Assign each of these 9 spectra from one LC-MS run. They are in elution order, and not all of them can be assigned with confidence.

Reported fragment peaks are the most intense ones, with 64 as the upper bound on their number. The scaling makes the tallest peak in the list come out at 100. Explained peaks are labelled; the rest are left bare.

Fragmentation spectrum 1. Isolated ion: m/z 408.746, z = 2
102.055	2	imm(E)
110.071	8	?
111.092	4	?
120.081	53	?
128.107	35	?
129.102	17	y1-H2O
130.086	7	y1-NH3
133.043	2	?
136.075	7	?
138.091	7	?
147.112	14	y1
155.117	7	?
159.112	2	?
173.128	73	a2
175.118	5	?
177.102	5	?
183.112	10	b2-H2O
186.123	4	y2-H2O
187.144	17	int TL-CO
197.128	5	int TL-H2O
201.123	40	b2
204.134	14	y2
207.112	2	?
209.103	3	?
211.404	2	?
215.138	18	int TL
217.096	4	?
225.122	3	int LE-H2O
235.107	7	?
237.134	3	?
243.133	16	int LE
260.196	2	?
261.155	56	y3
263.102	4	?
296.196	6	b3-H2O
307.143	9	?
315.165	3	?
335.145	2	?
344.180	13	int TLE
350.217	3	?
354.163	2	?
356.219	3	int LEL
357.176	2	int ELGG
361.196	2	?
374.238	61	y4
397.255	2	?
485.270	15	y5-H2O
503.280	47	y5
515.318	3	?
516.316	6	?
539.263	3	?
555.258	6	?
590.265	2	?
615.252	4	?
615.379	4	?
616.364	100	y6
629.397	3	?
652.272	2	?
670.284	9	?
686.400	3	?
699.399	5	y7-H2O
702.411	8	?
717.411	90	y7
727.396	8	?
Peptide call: VTLELGGK (confident)
Monoisotopic mass: 815.4753 Da
Order not fixed by the main ion series: none

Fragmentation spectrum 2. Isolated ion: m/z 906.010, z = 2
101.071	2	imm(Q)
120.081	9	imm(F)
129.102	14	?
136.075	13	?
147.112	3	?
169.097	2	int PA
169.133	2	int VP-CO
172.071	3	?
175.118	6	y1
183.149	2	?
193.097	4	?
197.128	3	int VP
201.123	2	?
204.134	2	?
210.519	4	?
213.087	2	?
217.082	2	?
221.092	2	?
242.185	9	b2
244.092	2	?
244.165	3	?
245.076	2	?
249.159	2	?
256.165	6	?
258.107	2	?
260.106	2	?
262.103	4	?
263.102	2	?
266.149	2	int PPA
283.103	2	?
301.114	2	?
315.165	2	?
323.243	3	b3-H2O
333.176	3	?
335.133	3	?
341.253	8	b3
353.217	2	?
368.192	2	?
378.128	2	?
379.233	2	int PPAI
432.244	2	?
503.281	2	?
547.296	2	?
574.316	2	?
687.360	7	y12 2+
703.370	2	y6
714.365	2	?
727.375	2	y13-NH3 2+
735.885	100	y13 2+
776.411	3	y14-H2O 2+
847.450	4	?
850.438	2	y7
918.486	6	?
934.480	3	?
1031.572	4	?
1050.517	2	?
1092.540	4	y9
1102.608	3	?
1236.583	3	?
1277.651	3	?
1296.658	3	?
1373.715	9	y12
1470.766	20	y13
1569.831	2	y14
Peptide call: LKVPPAINQFAQTLDR (fairly confident)
Monoisotopic mass: 1810.0101 Da
Order not fixed by the main ion series: L1-K2, P5-I7, N8-Q9, A11-D15

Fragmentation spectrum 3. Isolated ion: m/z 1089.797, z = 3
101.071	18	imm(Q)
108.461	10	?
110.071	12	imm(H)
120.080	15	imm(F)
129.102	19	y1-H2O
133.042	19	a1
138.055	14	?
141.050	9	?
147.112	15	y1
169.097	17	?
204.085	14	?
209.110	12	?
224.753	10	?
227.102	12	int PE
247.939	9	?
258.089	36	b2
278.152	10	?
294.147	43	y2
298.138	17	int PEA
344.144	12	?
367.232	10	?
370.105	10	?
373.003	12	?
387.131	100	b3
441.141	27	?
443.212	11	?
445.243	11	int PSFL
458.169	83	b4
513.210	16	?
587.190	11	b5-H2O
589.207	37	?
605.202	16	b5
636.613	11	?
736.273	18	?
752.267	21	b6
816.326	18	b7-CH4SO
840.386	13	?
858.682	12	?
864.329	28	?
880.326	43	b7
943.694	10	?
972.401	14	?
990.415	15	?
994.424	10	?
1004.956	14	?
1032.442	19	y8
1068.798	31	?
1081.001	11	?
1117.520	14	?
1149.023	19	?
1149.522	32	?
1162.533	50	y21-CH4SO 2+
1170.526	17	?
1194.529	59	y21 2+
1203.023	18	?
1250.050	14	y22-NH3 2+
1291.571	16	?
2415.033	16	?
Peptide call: C[+57.0215]PEAM[+15.9949]FQPSFLGMESAGIHETC[+57.0215]YNSIM[+15.9949]K (fairly confident) / C[+57.0215]PEAM[+15.9949]FQPSFLGM[+15.9949]ESAGIHETC[+57.0215]YNSIMK (doubtful)
Monoisotopic mass: 3266.3851 Da
Order not fixed by the main ion series: C1-P2, P8-E20, T21-I26

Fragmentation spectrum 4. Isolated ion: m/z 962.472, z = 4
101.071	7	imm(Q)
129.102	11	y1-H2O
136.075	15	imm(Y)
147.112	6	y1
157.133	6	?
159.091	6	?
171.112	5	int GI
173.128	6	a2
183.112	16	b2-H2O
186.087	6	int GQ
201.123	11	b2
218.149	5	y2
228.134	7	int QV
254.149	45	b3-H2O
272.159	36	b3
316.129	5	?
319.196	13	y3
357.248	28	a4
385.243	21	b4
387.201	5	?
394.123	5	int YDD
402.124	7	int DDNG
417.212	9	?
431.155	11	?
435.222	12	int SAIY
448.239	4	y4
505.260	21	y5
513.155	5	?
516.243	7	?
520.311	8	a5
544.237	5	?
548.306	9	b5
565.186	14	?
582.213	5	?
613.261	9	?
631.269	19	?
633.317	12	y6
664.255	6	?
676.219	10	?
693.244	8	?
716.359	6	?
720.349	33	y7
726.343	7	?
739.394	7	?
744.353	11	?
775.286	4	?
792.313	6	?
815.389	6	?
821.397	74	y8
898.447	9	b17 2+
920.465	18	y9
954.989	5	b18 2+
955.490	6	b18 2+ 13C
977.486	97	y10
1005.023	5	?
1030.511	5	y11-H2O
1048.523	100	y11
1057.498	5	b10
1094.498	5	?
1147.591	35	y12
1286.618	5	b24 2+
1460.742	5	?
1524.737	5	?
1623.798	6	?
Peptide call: LSAIYGGTYMLDKPVEGIVYDDNGQVAGVTSQGETAK (confident)
Monoisotopic mass: 3845.8670 Da
Order not fixed by the main ion series: L1-S2, G6-M10, L11-G17, V19-G24

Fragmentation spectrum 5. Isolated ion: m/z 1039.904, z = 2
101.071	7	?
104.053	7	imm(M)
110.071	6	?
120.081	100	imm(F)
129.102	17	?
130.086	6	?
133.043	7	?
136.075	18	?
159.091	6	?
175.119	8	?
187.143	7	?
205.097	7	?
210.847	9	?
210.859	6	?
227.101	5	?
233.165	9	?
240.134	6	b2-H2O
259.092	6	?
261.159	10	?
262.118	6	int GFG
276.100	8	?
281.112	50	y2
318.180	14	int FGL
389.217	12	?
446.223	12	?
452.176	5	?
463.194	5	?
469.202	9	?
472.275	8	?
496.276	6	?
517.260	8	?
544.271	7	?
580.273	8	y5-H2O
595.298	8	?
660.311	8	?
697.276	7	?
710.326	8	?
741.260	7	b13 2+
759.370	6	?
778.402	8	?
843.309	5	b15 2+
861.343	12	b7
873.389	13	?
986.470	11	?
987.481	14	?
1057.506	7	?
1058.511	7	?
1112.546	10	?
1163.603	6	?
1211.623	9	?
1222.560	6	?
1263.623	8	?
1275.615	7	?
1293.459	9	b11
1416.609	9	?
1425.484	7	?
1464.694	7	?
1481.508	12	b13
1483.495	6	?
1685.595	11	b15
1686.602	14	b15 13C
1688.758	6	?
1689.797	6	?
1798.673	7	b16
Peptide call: KEESEEESDDDMGFGLFD (fairly confident)
Monoisotopic mass: 2077.7946 Da
Order not fixed by the main ion series: K1-E7, S8-D11, M12-G13, F14-G15, F17-D18

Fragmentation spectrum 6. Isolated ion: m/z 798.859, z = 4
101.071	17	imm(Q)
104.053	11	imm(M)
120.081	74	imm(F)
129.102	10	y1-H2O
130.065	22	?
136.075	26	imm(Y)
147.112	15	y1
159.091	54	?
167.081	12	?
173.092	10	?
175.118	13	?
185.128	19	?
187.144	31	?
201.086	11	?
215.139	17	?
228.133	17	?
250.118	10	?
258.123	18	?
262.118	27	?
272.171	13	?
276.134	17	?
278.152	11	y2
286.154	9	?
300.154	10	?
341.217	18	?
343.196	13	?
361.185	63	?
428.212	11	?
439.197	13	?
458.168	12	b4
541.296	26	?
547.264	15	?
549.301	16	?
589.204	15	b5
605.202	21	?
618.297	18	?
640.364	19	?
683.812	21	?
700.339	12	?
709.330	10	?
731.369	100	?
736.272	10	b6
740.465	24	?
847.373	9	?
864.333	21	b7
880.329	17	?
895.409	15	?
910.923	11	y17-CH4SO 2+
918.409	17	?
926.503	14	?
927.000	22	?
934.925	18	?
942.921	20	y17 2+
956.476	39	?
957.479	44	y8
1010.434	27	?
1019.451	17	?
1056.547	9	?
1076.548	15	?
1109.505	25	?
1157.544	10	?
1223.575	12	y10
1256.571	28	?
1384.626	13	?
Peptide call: C[+57.0215]PEAMFQPSFLGM[+15.9949]ESAGIHETTYNSIMK (leaning) / C[+57.0215]PEAM[+15.9949]FQPSFLGMESAGIHETTYNSIMK (doubtful)

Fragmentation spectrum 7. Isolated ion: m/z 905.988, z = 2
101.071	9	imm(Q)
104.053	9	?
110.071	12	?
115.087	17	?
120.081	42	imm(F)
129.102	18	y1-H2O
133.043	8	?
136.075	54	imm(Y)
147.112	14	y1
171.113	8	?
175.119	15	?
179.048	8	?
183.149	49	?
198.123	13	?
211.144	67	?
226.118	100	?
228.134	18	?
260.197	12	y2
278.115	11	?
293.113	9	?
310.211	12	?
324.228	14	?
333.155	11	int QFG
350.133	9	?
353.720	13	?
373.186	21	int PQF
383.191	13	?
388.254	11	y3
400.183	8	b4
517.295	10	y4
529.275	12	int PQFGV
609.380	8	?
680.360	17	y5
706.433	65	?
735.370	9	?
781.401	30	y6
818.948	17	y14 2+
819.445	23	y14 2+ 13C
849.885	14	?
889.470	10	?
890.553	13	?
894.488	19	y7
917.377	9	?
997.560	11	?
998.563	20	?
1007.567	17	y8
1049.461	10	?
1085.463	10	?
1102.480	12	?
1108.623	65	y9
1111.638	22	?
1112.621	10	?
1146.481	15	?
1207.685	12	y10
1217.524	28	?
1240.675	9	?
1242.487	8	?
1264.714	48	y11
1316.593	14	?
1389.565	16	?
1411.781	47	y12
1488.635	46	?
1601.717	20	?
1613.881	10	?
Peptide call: SSPQFGVTLLTYEQLK (confident)
Monoisotopic mass: 1809.9513 Da
Order not fixed by the main ion series: P3-Q4

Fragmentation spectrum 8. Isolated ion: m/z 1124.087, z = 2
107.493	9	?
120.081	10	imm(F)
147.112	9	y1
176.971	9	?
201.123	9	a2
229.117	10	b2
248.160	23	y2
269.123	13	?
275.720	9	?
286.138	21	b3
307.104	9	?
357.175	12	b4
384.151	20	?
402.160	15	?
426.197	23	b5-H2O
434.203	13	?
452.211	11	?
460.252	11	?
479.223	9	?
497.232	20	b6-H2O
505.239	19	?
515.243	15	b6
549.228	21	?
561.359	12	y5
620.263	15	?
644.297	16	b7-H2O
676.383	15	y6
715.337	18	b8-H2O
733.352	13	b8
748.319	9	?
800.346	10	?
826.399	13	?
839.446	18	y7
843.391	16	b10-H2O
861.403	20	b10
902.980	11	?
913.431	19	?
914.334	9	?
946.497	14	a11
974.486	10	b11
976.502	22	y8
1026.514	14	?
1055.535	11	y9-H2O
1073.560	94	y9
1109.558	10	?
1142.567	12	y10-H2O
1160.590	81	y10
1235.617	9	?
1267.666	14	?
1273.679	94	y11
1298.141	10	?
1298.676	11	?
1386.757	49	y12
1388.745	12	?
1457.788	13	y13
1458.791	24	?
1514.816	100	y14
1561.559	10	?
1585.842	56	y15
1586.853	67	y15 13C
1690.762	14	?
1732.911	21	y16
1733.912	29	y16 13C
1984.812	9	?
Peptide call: LDGASAFAGAIISPHYDSLLTK (confident)
Monoisotopic mass: 2246.1583 Da
Order not fixed by the main ion series: L1-D2, S5-A6, S18-L20

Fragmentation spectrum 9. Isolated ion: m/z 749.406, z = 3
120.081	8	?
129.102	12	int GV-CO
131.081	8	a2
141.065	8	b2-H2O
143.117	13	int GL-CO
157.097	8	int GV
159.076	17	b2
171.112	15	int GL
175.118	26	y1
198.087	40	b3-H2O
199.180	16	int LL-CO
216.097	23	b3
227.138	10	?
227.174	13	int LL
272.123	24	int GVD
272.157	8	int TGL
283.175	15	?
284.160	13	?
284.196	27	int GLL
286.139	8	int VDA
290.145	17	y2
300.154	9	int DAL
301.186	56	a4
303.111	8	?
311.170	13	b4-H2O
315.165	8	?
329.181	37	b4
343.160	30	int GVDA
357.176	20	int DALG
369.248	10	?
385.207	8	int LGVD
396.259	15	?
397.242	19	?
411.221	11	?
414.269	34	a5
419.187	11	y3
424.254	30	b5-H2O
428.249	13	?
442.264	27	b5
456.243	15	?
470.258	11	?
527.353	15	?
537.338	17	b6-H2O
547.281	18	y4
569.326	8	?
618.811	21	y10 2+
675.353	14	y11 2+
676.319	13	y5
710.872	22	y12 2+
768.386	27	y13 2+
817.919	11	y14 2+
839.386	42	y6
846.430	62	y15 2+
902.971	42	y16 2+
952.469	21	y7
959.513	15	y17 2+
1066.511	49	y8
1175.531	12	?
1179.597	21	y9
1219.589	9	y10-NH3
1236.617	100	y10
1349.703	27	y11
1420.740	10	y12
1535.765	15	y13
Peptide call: GTGLLLGVDALGLNIYEKEDR (confident)
Monoisotopic mass: 2245.1954 Da
Order not fixed by the main ion series: G1-T2

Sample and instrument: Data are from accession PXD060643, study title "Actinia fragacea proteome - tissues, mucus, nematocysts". Origin (species): Actinia fragacea. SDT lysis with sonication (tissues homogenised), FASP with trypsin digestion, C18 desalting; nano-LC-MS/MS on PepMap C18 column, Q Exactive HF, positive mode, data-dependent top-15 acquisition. Sample conditions: material: nematocysts; extract: SDT buffer protein extract, trypsin digest. Digestion: trypsin. Instrument of acquisition: Q Exactive HF.